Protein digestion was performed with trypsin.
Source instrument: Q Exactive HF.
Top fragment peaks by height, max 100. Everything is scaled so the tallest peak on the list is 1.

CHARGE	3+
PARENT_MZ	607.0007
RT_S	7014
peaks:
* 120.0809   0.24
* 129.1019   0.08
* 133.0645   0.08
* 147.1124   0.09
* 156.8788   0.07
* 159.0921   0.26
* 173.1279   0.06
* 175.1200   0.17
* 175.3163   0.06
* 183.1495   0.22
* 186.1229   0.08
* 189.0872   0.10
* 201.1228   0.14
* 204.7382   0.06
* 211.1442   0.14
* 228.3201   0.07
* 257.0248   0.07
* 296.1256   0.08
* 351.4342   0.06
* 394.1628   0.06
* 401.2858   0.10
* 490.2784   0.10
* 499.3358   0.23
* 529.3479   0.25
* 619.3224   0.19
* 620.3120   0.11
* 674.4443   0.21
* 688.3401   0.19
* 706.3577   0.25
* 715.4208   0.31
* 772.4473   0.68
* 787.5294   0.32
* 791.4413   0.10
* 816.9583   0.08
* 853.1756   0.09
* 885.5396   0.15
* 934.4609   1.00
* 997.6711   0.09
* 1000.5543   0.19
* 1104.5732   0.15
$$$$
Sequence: RSVFESLDIGWQLLR
Confidence in the match: 99%
Mods: none
Calculated monoisotopic mass: 1817.9788 Da
Error: +0.8 ppm
Explained intensity: 63%
Cleavages seen: 10 of 14
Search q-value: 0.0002
Measured neutral mass: 1817.980 Da
Residues whose order the peaks leave open: R1-F4
Fragment ions: 120.0809 [imm. F], 159.0921 [imm. W], 173.1279 [SL-28 internal], 175.1200 [y1], 201.1228 [SL internal], 401.2858 [y3], 490.2784 [b4], 529.3479 [y4], 619.3224 [b5], 688.3401 [b6-18], 706.3577 [b6], 715.4208 [y5], 772.4473 [y6], 885.5396 [y7], 934.4609 [b8], 1000.5543 [y8], 1104.5732 [b10]